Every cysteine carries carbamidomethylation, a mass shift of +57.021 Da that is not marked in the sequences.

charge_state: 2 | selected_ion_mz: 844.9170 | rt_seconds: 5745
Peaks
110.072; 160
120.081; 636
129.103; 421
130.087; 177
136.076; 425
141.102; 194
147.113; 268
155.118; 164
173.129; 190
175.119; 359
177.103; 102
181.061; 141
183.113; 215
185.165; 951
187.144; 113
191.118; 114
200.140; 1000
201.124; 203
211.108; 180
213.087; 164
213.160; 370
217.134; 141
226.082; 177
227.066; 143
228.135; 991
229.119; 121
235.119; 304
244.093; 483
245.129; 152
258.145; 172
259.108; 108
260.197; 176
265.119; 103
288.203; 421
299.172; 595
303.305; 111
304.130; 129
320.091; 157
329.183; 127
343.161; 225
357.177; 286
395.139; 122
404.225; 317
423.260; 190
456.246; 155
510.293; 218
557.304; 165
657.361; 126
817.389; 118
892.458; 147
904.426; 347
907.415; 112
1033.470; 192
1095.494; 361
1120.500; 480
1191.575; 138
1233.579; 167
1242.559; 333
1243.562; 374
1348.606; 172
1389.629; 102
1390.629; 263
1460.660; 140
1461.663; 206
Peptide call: IVQDLSESCFSYLK
Reliability: firm, 99%
PTMs: only the fixed ones; Molecular formula: C75H117N17O25S; From protein: Conserved oligomeric Golgi complex subunit 2 (Cog2, Q921L5); Organism: Mus musculus; Residues the ladder does not order: I1-V2
Ion assignments: 120.081 = Imm-F; 129.103 = y1-H2O; 130.087 = y1-NH3; 136.076 = Imm-Y; 147.113 = y1; 185.165 = a2; 213.160 = b2; 260.197 = y2; 343.161 = int(VQD); 357.177 = int(QDL); 395.139 = int(SCF); 423.260 = y3; 456.246 = b4; 510.293 = y4; 657.361 = y5; 817.389 = y6; 904.426 = y7; 1033.470 = y8; 1120.500 = y9; 1233.579 = y10; 1348.606 = y11

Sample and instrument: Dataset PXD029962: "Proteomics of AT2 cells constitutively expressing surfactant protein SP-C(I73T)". Taxonomy: Mus musculus. Conditions of this sample: strain: C57BL/6J; material: isolated lung alveolar type 2 cells; genotype: Sftpc I73T knock-in (I73T/CreERT). Proteolysis was carried out with trypsin. The mass spectrometer used was Q Exactive HF, with HCD as the fragmentation method.